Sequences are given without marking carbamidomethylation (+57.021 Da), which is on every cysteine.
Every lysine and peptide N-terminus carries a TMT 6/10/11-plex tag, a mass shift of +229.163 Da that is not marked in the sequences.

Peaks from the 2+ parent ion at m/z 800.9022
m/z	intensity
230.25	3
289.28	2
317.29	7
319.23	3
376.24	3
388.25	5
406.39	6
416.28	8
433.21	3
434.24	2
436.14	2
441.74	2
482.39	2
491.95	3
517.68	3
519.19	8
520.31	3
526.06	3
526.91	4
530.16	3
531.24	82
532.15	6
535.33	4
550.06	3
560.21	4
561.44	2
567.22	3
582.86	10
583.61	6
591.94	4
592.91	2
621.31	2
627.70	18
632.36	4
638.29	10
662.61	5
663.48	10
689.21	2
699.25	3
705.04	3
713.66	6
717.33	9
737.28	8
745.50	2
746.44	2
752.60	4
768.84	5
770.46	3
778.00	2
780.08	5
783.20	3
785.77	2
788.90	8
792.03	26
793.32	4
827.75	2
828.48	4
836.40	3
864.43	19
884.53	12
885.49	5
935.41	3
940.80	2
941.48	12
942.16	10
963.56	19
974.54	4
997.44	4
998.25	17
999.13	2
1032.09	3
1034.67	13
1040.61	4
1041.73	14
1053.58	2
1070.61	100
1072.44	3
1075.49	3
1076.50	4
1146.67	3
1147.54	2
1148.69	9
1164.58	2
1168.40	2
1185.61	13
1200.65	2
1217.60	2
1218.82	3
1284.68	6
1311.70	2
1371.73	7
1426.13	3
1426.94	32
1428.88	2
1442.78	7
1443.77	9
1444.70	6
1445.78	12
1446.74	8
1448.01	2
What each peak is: 567.22 [y4+], 638.29 [y5+], 737.28 [y6+], 884.53 [y7+], 1070.61 [y8+], 1185.61 [y9+], 1284.68 [y10+], 317.29 [b1+], 416.28 [b2+], 531.24 [b3+], 717.33 [b4+], 864.43 [b5+], 963.56 [b6+], 1034.67 [b7+], 1148.69 [b8+], 1311.70 [b9+], 1426.94 [b10+], 621.31 [y5-NH3+], 1053.58 [y8-NH3+], 289.28 [a1+], 388.25 [a2+], 792.03 [prec-H2O++], 532.15 [b3+ isotope], 885.49 [y7+ isotope]
Top hit: SVDWFVANYDR
Posterior probability: 99%
Alternatives: -
Mods: only the fixed ones
Elemental formula: C71[13C]4H106N17[15N]O21
Matched intensity: 54%
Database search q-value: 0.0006
Observed mass: 1599.790 Da
Peptide ends: one end was not made by the enzyme
Order taken from the database: none

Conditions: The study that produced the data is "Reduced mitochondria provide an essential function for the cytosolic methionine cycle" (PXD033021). Taxon: Paratrimastix pyriformis. Experimental condition: material: cells; tmt channels: differential centrifugation subcellular fractions (LOPIT). Digestion: trypsin. Note that the data were acquired on Orbitrap Fusion with CID fragmentation. MS2 resolution: low (0.5 m/z tolerance).